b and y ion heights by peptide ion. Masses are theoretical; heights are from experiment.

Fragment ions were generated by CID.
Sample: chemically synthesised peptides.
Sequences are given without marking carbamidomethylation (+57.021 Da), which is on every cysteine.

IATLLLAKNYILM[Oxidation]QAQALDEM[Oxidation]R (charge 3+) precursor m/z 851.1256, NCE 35
322.154 = 3 (y2)
399.260 = 1 (b4)
412.784 = 2 (b8++)
439.705 = 1 (y7++)
451.197 = 7 (y3)
475.224 = 3 (y8++)
512.344 = 3 (b5)
539.253 = 2 (y9++)
551.337 = 3 (b10++)
566.224 = 47 (y4)
607.879 = 5 (b11++)
612.771 = 10 (y10++)
625.428 = 5 (b6)
664.421 = 4 (b12++)
669.313 = 13 (y11++)
679.308 = 28 (y5)
696.465 = 5 (b7)
725.855 = 2 (y12++)
737.939 = 12 (b13++)
750.345 = 34 (y6)
801.968 = 17 (b14++)
807.387 = 4 (y13++)
824.560 = 15 (b8)
837.487 = 59 (b15++)
864.408 = 2 (y14++)
878.404 = 31 (y7)
901.516 = 22 (b16++)
928.456 = 9 (y15++)
937.034 = 100 (b17++)
938.603 = 27 (b9)
949.441 = 14 (y8)
963.974 = 8 (y16++)
993.576 = 57 (b18++)
1020.516 = 10 (y17++)
1051.090 = 10 (b19++)
1077.499 = 13 (y9)
1101.667 = 10 (b10)
1115.611 = 8 (b20++)
1133.600 = 4 (y19++)
1184.124 = 2 (y20++)
1189.129 = 5 (b21++)
1214.751 = 21 (b11)
1224.535 = 6 (y10)
1327.835 = 13 (b12)
1337.619 = 3 (y11)
1474.870 = 4 (b13)
1673.966 = 2 (b15)

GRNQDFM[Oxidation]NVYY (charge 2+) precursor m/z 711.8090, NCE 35
328.173 = 2 (b3)
345.145 = 36 (y2)
456.231 = 2 (b4)
490.206 = 1 (b8++)
539.740 = 24 (b9++)
558.256 = 2 (y4)
571.258 = 5 (b5)
621.272 = 100 (b10++)
718.327 = 1 (b6)
852.360 = 2 (y6)
865.362 = 6 (b7)
979.405 = 3 (b8)
1078.474 = 65 (b9)
1241.537 = 3 (b10)

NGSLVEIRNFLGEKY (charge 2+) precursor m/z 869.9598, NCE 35
259.104 = 2 (b3)
310.176 = 16 (y2)
372.188 = 4 (b4)
435.721 = 3 (y7++)
439.219 = 3 (y3)
471.256 = 3 (b5)
496.240 = 25 (y4)
565.801 = 7 (b10++)
570.314 = 2 (y9++)
600.299 = 6 (b6)
609.324 = 12 (y5)
622.343 = 3 (b11++)
634.835 = 2 (y10++)
650.854 = 5 (b12++)
684.370 = 8 (y11++)
713.383 = 4 (b7)
715.375 = 5 (b13++)
740.912 = 12 (y12++)
756.393 = 9 (y6)
779.423 = 11 (b14++)
784.428 = 14 (y13++)
812.938 = 12 (y14++)
983.527 = 11 (b9)
1026.537 = 31 (y8)
1130.595 = 33 (b10)
1139.621 = 42 (y9)
1243.679 = 100 (b11)
1268.663 = 42 (y10)
1300.701 = 27 (b12)
1367.732 = 21 (y11)
1429.743 = 85 (b13)
1480.816 = 5 (y12)
1557.838 = 1 (b14)

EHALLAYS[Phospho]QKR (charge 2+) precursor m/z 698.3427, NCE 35
267.109 = 32 (b2)
303.214 = 9 (y2)
318.179 = 2 (b6++)
338.146 = 45 (b3)
381.171 = 2 (y5++)
416.689 = 1 (y6++)
431.272 = 35 (y3)
451.230 = 36 (b4)
473.231 = 3 (y7++)
483.210 = 16 (b8++)
529.773 = 4 (y8++)
547.239 = 18 (b9++)
564.314 = 85 (b5)
565.292 = 46 (y9++)
598.271 = 54 (y4)
611.287 = 7 (b10++)
633.821 = 31 (y10++)
635.351 = 67 (b6)
761.334 = 32 (y5)
798.414 = 33 (b7)
832.371 = 100 (y6)
945.455 = 72 (y7)
965.413 = 4 (b8)
1058.539 = 26 (y8)
1093.471 = 2 (b9)
1129.577 = 35 (y9)
1221.566 = 11 (b10)

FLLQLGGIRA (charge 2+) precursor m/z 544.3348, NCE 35
246.156 = 17 (y2)
261.160 = 38 (b2)
357.716 = 2 (y7++)
359.240 = 5 (y3)
374.244 = 15 (b3)
414.259 = 35 (y8++)
416.262 = 24 (y4)
470.801 = 4 (y9++)
473.283 = 100 (y5)
499.811 = 80 (b9++)
502.302 = 22 (b4)
586.367 = 50 (y6)
615.386 = 40 (b5)
672.408 = 14 (b6)
714.426 = 45 (y7)
729.429 = 3 (b7)
827.510 = 66 (y8)
842.513 = 17 (b8)
940.594 = 3 (y9)

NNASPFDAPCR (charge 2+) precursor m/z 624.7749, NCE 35
229.093 = 11 (b2)
300.130 = 18 (b3)
335.150 = 3 (y2)
387.162 = 27 (b4)
431.697 = 6 (y7++)
432.202 = 27 (y3)
475.213 = 4 (y8++)
503.239 = 20 (y4)
510.732 = 2 (y9++)
567.753 = 5 (y10++)
618.266 = 6 (y5)
746.310 = 12 (b7)
765.335 = 2 (y6)
817.348 = 9 (b8)
862.388 = 100 (y7)
949.420 = 43 (y8)
1020.457 = 17 (y9)
1074.431 = 3 (b10)

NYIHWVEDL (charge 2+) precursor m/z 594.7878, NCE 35
247.129 = 25 (y2)
278.114 = 9 (b2)
376.171 = 14 (y3)
391.198 = 6 (b3)
407.206 = 1 (b6++)
471.727 = 7 (b7++)
475.240 = 2 (y4)
528.257 = 6 (b4)
529.241 = 100 (b8++)
537.766 = 5 (y8++)
661.319 = 5 (y5)
714.336 = 5 (b5)
798.378 = 7 (y6)
813.404 = 50 (b6)
911.462 = 21 (y7)
942.447 = 57 (b7)
1057.474 = 24 (b8)

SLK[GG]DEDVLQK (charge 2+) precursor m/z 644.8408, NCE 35
275.171 = 4 (y2)
388.255 = 11 (y3)
401.682 = 3 (b6++)
443.261 = 28 (b3)
487.324 = 14 (y4)
544.783 = 100 (y8++)
558.288 = 5 (b4)
601.325 = 3 (y9++)
602.351 = 9 (y5)
687.331 = 2 (b5)
731.393 = 10 (y6)
802.358 = 6 (b6)
846.420 = 42 (y7)
901.426 = 8 (b7)
1014.510 = 7 (b8)
1088.558 = 8 (y8)
1142.569 = 10 (b9)

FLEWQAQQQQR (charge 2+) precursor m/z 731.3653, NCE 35
261.160 = 14 (b2)
303.178 = 14 (y2)
390.202 = 22 (b3)
431.236 = 35 (y3)
443.728 = 6 (y7++)
536.768 = 28 (y8++)
559.295 = 59 (y4)
576.282 = 20 (b4)
601.289 = 23 (y9++)
657.831 = 2 (y10++)
687.353 = 61 (y5)
704.340 = 30 (b5)
758.390 = 100 (y6)
775.377 = 24 (b6)
886.449 = 67 (y7)
903.436 = 24 (b7)
1031.495 = 20 (b8)
1072.528 = 49 (y8)
1159.553 = 13 (b9)
1201.571 = 13 (y9)
1287.612 = 13 (b10)

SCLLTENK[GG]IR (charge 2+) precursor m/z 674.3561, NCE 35
248.070 = 16 (b2)
288.203 = 8 (y2)
361.154 = 44 (b3)
387.217 = 6 (y5++)
437.741 = 5 (y6++)
474.238 = 25 (b4)
494.283 = 3 (y7++)
530.341 = 19 (y3)
550.825 = 21 (y8++)
575.286 = 9 (b5)
587.300 = 3 (b9++)
630.840 = 7 (y9++)
644.384 = 38 (y4)
704.328 = 4 (b6)
773.426 = 42 (y5)
818.371 = 6 (b7)
874.474 = 100 (y6)
987.558 = 42 (y7)
1060.509 = 10 (b8)
1100.642 = 22 (y8)
1173.593 = 25 (b9)

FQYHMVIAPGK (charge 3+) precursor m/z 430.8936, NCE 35
186.616 = 1 (y4++)
243.158 = 2 (y5++)
276.134 = 23 (b2)
288.632 = 1 (b4++)
292.692 = 1 (y6++)
301.187 = 18 (y3)
354.152 = 7 (b5++)
358.212 = 4 (y7++)
372.224 = 12 (y4)
403.686 = 9 (b6++)
460.228 = 3 (b7++)
485.308 = 30 (y5)
508.273 = 100 (y9++)
572.784 = 17 (b10++)
576.257 = 8 (b4)
584.377 = 9 (y6)
707.297 = 3 (b5)
715.417 = 8 (y7)
806.365 = 4 (b6)
919.449 = 1 (b7)

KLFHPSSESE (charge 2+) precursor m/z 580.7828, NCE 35
235.092 = 17 (y2)
242.186 = 2 (b2)
312.187 = 2 (b5++)
355.703 = 2 (b6++)
364.135 = 2 (y3)
386.659 = 2 (y7++)
389.255 = 11 (b3)
399.219 = 5 (b7++)
451.167 = 7 (y4)
460.193 = 4 (y8++)
463.740 = 18 (b8++)
507.256 = 72 (b9++)
516.735 = 10 (y9++)
526.314 = 100 (b4)
538.199 = 18 (y5)
623.366 = 7 (b5)
635.252 = 94 (y6)
710.398 = 10 (b6)
772.311 = 24 (y7)
797.430 = 7 (b7)
919.379 = 11 (y8)
926.473 = 24 (b8)
1013.505 = 8 (b9)
1032.463 = 11 (y9)

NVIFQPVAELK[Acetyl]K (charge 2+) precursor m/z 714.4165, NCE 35
214.119 = 5 (b2)
317.218 = 3 (y2)
327.203 = 33 (b3)
430.302 = 4 (y3)
474.271 = 19 (b4)
477.785 = 1 (y8++)
551.319 = 2 (y9++)
559.345 = 13 (y4)
602.330 = 18 (b5)
607.861 = 11 (y10++)
630.382 = 7 (y5)
657.395 = 2 (y11++)
699.382 = 2 (b6)
729.451 = 2 (y6)
798.451 = 5 (b7)
826.503 = 100 (y7)
869.488 = 11 (b8)
954.562 = 43 (y8)
998.531 = 5 (b9)
1101.630 = 73 (y9)
1111.615 = 4 (b10)
1214.714 = 11 (y10)
1281.720 = 12 (b11)

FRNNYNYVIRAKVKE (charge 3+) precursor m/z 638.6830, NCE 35
276.155 = 8 (y2)
486.720 = 4 (b7++)
532.263 = 4 (b4)
574.356 = 4 (y5)
610.362 = 4 (y10++)
670.847 = 4 (b10++)
706.365 = 4 (b11++)
730.457 = 4 (y6)
770.413 = 81 (b12++)
805.936 = 46 (y13++)
809.369 = 12 (b6)
819.947 = 100 (b13++)
843.541 = 8 (y7)
883.994 = 27 (b14++)
942.609 = 4 (y8)
972.432 = 8 (b7)